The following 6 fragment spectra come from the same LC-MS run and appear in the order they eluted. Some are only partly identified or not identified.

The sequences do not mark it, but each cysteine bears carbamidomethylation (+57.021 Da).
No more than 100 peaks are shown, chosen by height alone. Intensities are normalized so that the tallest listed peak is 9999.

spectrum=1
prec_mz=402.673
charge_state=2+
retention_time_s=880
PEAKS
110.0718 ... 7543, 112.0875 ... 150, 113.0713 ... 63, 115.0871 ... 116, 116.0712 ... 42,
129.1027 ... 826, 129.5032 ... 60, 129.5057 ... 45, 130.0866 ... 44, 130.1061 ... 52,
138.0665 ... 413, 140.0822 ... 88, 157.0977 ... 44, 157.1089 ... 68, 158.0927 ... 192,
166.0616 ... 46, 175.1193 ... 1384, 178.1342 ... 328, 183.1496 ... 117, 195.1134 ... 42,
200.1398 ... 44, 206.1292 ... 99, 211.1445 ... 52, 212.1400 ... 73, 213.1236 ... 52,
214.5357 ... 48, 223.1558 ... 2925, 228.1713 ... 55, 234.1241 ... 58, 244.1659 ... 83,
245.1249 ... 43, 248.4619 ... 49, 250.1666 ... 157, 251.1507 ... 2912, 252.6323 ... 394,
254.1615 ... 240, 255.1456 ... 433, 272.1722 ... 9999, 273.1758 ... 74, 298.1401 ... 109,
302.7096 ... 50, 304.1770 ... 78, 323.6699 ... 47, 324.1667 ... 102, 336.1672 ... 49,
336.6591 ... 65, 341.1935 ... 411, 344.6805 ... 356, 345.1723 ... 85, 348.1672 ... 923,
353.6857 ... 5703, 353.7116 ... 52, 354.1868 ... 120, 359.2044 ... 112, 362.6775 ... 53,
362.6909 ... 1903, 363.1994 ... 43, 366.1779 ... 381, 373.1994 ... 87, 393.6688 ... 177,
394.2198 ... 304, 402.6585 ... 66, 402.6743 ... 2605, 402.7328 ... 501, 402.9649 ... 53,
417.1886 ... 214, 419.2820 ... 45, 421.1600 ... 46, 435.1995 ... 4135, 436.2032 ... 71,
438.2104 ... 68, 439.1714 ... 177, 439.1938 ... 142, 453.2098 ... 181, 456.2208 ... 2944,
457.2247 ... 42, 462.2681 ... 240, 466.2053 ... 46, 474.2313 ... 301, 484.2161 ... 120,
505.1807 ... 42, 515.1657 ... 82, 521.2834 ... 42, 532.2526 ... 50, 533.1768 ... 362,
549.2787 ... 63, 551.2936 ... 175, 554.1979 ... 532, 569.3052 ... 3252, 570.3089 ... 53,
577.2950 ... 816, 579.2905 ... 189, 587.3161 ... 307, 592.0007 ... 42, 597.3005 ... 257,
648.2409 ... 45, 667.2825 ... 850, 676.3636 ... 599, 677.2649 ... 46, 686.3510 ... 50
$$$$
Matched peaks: none
Top hit: no peptide assigned
Precursor neutral mass: 803.331 Da

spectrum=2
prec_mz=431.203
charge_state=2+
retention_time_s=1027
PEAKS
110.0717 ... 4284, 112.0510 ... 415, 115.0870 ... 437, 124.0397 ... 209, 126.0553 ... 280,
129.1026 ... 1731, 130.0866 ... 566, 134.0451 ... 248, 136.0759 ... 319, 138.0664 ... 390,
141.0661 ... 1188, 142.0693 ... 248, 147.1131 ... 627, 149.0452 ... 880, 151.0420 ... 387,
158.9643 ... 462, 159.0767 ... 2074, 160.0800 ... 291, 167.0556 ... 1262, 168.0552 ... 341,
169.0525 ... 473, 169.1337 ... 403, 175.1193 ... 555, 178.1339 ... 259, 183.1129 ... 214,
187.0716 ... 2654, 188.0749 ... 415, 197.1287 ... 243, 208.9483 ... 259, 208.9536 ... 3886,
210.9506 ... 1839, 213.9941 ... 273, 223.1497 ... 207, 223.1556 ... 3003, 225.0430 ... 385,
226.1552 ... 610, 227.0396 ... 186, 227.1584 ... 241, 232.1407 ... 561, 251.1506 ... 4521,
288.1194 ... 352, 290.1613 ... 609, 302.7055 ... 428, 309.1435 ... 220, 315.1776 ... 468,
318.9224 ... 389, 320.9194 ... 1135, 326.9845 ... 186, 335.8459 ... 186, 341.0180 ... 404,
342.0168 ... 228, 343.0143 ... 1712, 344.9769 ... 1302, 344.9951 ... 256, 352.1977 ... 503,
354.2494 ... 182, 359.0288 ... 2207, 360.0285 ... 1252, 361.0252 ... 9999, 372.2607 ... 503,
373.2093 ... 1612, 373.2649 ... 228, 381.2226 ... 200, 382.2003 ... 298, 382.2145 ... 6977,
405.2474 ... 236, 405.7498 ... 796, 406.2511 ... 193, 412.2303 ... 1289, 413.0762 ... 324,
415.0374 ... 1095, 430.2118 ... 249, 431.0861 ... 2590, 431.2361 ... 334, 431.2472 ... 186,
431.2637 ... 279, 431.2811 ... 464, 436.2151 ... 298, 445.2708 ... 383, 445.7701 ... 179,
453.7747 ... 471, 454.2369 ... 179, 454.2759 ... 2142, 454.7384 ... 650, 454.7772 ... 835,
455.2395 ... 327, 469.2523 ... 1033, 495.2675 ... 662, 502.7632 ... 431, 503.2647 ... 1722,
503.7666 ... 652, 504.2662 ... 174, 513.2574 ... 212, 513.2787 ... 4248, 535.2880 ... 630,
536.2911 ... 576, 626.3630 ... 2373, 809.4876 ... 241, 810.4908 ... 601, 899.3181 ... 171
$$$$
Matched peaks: immonium H (110.07); y1 (175.12); a2 (223.16); y2 (232.14); b2 (251.15); y3-H3PO4 (315.18); b3 (352.20); p-H3PO4++ (382.21); y4-H3PO4 (412.23); y5-H3PO4 (513.28); y6-H3PO4 (626.36)
Top hit: HLTPT[+79.9663]GR (very likely)
Monoisotopic mass: 860.3906 Da
Precursor neutral mass: 860.391 Da
Order taken from the database: H1-L2, P4-T5

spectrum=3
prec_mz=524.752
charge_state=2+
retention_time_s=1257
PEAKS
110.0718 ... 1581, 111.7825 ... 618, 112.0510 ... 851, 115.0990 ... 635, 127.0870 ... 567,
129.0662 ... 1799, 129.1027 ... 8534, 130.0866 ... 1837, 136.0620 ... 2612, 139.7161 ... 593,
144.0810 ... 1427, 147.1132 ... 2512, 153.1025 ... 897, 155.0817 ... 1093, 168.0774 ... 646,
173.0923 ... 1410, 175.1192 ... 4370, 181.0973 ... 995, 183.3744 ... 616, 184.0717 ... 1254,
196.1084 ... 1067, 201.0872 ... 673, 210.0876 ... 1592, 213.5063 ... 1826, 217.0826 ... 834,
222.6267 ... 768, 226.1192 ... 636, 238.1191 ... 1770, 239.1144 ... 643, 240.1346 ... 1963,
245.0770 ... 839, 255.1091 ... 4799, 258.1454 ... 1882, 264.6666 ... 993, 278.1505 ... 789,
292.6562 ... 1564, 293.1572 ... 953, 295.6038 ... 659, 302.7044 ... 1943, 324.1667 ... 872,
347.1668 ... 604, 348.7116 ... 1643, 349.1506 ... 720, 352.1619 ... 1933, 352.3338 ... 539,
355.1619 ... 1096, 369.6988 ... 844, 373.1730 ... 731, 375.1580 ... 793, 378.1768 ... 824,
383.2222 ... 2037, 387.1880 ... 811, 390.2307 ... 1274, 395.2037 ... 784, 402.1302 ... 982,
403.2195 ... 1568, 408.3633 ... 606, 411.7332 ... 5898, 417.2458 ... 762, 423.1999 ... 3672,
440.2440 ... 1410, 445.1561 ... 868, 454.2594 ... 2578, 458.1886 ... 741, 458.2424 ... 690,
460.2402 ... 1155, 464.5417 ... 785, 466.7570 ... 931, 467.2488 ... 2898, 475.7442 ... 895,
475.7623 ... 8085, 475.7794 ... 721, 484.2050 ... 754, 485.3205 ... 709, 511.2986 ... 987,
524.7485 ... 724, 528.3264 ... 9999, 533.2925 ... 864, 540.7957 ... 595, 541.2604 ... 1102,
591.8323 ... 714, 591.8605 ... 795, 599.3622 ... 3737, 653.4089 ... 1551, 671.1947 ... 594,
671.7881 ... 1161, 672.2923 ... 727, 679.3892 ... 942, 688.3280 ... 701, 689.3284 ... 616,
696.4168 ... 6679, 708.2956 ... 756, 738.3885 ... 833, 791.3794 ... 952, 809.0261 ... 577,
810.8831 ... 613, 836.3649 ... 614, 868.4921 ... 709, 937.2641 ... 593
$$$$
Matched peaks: none
Top hit: no reliable match
Precursor neutral mass: 1047.489 Da

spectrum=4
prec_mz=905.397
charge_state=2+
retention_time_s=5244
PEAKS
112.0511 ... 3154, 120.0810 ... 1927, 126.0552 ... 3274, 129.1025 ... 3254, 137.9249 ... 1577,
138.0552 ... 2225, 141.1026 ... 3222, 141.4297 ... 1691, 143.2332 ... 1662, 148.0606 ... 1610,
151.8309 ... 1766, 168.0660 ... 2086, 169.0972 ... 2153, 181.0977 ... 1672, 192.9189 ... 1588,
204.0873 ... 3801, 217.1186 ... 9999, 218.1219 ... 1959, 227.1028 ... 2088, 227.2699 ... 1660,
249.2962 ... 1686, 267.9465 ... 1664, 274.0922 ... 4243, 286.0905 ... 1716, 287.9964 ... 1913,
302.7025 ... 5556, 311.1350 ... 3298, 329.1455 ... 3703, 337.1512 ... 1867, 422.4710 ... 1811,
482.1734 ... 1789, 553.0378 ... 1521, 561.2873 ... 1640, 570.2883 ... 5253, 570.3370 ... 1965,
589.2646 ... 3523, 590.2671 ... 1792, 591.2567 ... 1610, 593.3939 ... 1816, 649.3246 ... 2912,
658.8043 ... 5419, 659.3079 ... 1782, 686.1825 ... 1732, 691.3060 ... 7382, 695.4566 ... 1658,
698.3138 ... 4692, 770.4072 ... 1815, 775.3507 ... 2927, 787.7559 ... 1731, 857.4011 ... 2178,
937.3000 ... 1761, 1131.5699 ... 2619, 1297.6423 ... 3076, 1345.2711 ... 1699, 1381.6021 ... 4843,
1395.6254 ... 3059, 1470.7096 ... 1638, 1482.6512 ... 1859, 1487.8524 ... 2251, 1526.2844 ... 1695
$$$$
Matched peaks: none
Top hit: no peptide assigned
Precursor neutral mass: 1808.779 Da

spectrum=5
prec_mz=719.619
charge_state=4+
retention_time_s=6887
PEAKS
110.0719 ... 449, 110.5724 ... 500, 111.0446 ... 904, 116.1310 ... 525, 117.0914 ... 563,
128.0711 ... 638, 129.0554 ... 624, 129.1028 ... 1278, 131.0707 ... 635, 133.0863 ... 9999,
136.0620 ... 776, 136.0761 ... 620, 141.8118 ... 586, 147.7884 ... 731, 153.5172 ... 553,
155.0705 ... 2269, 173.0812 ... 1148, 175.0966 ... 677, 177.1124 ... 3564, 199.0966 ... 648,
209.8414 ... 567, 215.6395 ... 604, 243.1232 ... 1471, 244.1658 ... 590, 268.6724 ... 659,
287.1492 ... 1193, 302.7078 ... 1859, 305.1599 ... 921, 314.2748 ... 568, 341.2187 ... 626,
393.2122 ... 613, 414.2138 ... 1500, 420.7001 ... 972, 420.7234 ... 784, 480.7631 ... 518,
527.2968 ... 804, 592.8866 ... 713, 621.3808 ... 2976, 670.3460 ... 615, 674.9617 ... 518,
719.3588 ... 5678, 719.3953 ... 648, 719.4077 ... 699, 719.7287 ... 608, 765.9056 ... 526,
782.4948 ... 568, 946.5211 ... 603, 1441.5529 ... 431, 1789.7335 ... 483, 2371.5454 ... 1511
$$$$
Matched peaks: none
Top hit: unidentified
Precursor neutral mass: 2874.447 Da

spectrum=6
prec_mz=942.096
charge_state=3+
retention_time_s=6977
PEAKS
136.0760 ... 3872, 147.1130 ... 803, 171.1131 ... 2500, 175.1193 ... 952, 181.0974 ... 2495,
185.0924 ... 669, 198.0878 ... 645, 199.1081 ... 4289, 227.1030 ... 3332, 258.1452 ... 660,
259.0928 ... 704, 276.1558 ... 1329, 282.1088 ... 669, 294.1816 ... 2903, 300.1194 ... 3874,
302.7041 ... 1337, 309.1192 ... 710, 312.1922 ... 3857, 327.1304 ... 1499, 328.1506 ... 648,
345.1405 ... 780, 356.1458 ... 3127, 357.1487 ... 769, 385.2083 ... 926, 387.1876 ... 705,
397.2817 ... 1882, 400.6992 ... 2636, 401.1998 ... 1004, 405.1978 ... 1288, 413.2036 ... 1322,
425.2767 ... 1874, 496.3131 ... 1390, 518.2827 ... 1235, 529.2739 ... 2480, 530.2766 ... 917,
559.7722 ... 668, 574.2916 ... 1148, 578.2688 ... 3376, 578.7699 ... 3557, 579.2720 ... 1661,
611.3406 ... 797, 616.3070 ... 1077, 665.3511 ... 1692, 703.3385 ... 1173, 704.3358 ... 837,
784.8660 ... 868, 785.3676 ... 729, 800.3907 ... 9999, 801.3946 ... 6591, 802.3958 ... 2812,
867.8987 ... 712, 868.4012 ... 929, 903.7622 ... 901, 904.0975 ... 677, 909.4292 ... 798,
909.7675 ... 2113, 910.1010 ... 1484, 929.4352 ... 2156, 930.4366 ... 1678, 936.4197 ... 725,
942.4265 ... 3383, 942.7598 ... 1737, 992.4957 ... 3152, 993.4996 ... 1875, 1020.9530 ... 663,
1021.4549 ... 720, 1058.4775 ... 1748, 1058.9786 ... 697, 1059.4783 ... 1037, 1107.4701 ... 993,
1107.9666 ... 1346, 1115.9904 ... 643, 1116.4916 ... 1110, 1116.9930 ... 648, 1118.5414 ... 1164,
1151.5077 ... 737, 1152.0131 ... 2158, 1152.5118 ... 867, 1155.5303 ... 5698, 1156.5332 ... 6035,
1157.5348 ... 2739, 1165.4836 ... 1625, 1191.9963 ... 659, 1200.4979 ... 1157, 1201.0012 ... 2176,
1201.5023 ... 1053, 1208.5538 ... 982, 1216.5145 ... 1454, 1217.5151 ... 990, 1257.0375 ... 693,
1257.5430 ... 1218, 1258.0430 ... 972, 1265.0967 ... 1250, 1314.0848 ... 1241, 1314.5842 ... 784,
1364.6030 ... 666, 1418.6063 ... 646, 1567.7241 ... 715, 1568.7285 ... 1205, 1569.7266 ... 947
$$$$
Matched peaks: none
Top hit: no confident match
Precursor neutral mass: 2823.266 Da

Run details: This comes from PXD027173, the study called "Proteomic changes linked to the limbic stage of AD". The origin of the sample is Homo sapiens. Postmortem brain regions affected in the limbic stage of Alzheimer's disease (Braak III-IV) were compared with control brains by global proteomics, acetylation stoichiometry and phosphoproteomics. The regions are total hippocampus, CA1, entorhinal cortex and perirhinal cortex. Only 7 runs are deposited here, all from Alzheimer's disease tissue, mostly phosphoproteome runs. Experimental condition: material: brain tissue, hippocampal formation; clinical group: Alzheimer's disease (Braak stage III-IV); extract: Fe(III)-IMAC phosphopeptide enrichment. Proteins were proteolysed with trypsin. Fragmentation was carried out by HCD, with Q Exactive HF as the instrument.